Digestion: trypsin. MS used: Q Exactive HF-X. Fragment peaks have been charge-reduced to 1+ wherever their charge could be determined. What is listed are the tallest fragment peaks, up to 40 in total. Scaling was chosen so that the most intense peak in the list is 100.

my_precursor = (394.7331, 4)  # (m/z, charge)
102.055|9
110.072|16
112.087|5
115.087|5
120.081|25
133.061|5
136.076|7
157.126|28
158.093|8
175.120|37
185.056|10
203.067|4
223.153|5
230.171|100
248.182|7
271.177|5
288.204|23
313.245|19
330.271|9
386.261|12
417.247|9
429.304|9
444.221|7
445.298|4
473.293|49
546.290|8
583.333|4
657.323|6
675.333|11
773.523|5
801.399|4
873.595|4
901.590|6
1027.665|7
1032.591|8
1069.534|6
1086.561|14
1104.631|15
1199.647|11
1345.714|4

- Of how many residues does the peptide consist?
  9 residues.

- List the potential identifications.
  DK[+229.1629]AK[+229.1629]EEELR 99%

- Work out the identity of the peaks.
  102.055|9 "imm(E)"
110.072|16 "?"
112.087|5 "imm(R-NH3)"
115.087|5 "?"
120.081|25 "?"
133.061|5 "?"
136.076|7 "?"
157.126|28 "?"
158.093|8 "y1-NH3"
175.120|37 "y1"
185.056|10 "?"
203.067|4 "?"
223.153|5 "?"
230.171|100 "whole tag"
248.182|7 "?"
271.177|5 "y2-NH3"
288.204|23 "y2"
313.245|19 "?"
330.271|9 "?"
386.261|12 "?"
417.247|9 "y3"
429.304|9 "?"
444.221|7 "?"
445.298|4 "a2"
473.293|49 "b2"
546.290|8 "y4"
583.333|4 "?"
657.323|6 "y5-H2O"
675.333|11 "y5"
773.523|5 "?"
801.399|4 "?"
873.595|4 "a4"
901.590|6 "b4"
1027.665|7 "?"
1032.591|8 "y6"
1069.534|6 "?"
1086.561|14 "?"
1104.631|15 "?"
1199.647|11 "?"
1345.714|4 "?"